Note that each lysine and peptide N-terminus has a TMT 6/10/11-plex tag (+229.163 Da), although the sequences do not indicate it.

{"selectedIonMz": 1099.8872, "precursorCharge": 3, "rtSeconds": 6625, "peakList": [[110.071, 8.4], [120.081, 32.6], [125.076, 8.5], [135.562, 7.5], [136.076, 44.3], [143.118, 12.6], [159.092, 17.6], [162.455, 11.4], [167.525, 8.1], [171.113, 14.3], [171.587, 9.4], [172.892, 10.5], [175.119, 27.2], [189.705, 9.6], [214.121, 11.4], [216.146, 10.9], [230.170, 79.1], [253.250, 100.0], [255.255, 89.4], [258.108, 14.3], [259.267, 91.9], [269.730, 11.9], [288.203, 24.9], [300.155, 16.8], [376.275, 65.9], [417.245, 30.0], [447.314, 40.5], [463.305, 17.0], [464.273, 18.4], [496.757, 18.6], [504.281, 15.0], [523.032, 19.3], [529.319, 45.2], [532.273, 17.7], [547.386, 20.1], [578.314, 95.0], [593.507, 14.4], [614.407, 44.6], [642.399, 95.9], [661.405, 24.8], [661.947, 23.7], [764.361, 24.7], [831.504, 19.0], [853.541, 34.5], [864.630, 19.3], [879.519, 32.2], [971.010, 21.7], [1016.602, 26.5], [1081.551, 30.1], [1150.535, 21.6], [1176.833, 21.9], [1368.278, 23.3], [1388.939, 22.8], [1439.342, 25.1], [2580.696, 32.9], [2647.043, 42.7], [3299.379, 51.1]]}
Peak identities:
175.12,y1
288.20,y2
417.25,y3
532.27,y4
764.36,y6
1150.54,y10
464.27,b2
578.31,b3
1081.55,b8
120.08,imm F
230.17,cleaved tag
Rank 1: SFNPFTSALEGLEQINAVSEGIMTDELR
How sure: 0.90
Mods: only the fixed ones
Monoisotopic mass: 3296.6438 Da
Mass error: -1.2 ppm
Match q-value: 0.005
Organism: Pisum sativum
Observed mass: 3296.640 Da
Residues the ladder does not order: S1-F2, P4-A8, L9-V18, S19-I22, M23-T24

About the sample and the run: Organism: Lathyrus oleraceus subsp. oleraceus. Sample conditions: material: seed protein isolate. Cleavage enzyme: trypsin. Measurements were performed with Q Exactive as the instrument.